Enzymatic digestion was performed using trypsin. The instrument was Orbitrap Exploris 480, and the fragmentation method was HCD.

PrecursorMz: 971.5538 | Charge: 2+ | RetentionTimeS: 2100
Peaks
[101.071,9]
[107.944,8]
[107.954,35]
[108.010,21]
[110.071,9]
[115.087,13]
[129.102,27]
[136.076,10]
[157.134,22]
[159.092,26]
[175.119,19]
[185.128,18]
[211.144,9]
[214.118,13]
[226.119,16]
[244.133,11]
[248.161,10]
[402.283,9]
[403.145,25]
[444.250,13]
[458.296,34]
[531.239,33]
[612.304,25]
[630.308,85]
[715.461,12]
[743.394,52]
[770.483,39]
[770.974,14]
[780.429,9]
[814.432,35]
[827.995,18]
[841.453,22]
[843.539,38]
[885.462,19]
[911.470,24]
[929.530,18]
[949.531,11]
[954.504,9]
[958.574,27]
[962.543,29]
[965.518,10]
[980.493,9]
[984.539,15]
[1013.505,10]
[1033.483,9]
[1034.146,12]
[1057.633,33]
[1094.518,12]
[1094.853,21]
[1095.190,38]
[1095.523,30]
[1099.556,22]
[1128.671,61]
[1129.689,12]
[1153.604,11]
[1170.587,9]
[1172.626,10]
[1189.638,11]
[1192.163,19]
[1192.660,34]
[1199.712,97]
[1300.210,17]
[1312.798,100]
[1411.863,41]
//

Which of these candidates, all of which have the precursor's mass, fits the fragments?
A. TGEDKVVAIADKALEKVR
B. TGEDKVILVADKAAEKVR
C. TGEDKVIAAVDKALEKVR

(C)
Totals of matched b and y ions: 13 for A, 11 for B and 19 for C.

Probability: 0.99
Ions assigned:
175.119 y1 +R
402.283 y3 +KV
843.539 y7
958.574 y8 +D
1057.633 y9 +V
1128.671 y10 +A
1199.712 y11 +A
1312.798 y12 +I
1411.863 y13 +V
770.483 y14^2+ +K
827.995 y15^2+ +D
403.145 b4
531.239 b5 +K
630.308 b6 +V
743.394 b7 +I
814.432 b8 +A
885.462 b9 +A
984.539 b10 +V
1099.556 b11 +D
612.304 b6-H2O
962.543 parent-H2O^2+
157.134 IA-CO internal
185.128 IA internal